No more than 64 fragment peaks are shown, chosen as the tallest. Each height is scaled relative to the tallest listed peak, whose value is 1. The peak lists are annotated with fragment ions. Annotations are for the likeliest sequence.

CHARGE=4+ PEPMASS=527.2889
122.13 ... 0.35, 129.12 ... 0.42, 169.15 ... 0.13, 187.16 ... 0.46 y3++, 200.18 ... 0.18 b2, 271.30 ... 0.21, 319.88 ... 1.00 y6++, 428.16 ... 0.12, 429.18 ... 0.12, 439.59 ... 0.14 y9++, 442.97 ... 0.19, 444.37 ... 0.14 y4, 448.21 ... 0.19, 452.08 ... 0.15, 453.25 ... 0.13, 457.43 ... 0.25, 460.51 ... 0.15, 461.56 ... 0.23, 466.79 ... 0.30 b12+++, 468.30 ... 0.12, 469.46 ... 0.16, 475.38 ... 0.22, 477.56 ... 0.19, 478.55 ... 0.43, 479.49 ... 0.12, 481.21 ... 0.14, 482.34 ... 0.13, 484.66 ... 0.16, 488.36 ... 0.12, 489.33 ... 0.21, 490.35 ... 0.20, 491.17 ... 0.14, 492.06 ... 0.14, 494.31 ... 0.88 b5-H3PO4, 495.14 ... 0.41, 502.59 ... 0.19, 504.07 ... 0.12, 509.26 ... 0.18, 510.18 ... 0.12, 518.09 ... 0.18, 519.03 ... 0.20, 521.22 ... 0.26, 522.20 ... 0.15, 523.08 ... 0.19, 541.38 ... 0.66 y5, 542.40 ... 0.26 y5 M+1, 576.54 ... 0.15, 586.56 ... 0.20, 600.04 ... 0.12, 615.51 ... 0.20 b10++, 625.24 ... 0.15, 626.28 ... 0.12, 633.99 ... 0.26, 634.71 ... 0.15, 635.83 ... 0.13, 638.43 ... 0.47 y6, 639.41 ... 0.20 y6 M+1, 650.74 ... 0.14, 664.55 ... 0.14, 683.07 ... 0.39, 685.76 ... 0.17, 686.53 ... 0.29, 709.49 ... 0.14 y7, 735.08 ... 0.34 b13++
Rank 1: AKS(+79.97)PQRPKQQPAAPPAVVR, probability 99%
Modifications: phosphorylation on S3 | Elemental formula: C89H153N30O27P | Mass error: +0.3 ppm | Share of listed intensity explained: 36% | Observed mass: 2105.126 Da | Stretches of unproven order: A1-K2, S3-Q10, P11-A12, V17-R19

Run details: The sample derives from Homo sapiens. Sample details: material: formalin-fixed paraffin-embedded brain tissue; clinical group: normal brain. MS instrument: Orbitrap Fusion Lumos. Fragment masses are of low resolution, good to about 0.5 m/z.